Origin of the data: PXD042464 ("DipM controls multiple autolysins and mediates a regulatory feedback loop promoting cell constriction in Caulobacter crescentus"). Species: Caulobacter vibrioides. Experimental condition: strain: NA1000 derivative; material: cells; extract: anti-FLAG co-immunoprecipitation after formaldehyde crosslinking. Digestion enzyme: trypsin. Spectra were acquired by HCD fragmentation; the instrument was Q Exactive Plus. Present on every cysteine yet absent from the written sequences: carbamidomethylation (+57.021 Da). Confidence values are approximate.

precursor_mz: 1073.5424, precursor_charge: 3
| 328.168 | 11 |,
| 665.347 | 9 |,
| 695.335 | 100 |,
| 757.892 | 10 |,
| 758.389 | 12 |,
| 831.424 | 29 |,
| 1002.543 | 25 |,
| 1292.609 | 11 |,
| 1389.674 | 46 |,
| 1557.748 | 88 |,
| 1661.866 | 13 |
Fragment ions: 1292.61 (y(11)); 1389.67 (y(12)); 695.34 (y(12)^2); 1557.75 (y(14)); 1002.54 (b(9)); 665.35 (b(12)^2); 757.89 (b(14)^2); 1661.87 (b(15)); 831.42 (b(15)^2); 328.17 (int(PMV)); 758.39 (b(14)^2 isotope)
Possible peptides:
- RKGM[+15.9949]DTLALPMVANFPAPPTEEASTAIW[+31.9898]R | 0.30